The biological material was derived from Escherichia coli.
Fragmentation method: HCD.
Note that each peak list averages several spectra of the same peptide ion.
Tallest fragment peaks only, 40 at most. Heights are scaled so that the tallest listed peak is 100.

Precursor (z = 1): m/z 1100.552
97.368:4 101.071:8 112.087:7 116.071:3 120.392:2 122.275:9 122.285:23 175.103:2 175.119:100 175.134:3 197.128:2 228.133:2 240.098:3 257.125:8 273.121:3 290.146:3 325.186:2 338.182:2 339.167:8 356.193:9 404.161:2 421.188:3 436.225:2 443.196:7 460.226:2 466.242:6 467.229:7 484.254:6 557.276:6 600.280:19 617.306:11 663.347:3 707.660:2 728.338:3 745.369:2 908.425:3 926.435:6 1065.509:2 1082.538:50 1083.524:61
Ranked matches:
1) QVQQPVMDR | very high, 99%
PTMs: none
Elemental formula: C45H77N15O15S
Bonds covered: 6 of 8
Organism: Escherichia coli
Order taken from the database: Q1-V2, P5-V6
Fragment assignments: 175.12: y1, 1083.52: precursor-17, 1082.54: precursor-18, 600.28: y5-17, 617.31: y5, 356.19: b3, 257.13: QQ internal, 101.07: a1, 112.09: R-17 immonium, 443.20: PVMD internal, 467.23: b4-17, 484.25: b4, 466.24: b4-18, 926.44: b8, 421.19: y3, 908.43: b8-18, 728.34: y6-17, 290.15: y2, 663.35: b6-17, 325.19: QPV internal, 197.13: PV internal, 745.37: y6, 228.13: b2